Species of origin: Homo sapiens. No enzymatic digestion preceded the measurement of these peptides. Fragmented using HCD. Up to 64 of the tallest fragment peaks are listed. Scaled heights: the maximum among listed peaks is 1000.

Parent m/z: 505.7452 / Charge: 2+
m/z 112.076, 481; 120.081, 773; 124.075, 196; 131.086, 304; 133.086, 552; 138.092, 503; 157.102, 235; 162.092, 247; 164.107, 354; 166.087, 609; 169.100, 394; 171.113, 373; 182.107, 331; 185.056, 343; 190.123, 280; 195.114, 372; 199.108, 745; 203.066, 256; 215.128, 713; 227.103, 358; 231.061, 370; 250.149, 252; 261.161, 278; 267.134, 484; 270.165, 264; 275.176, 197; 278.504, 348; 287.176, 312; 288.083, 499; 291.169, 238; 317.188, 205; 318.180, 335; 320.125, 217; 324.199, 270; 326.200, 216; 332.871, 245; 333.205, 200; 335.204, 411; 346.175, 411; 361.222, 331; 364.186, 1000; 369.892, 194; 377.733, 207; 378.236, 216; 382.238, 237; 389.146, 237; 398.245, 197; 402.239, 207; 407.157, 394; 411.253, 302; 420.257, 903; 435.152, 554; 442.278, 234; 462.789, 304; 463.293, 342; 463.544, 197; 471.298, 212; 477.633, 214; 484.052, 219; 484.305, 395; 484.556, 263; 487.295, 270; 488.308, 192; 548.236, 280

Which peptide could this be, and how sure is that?
1) DDGFLVPTF - 99%

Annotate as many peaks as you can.
120.081 -> imm. F, 166.087 -> y1, 203.066 -> a2, 231.061 -> b2, 267.134 -> y2, 288.083 -> b3, 318.180 -> int(GFL), 320.125 -> int(DGF), 346.175 -> y3-H2O, 364.186 -> y3, 407.157 -> a4, 435.152 -> b4, 548.236 -> b5

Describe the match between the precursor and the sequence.
The calculated m/z comes out at 505.7451, for an error of +0.2 ppm.

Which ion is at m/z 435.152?
m/z 435.152: b4, the first 4 residues (DDGF), charge 1+.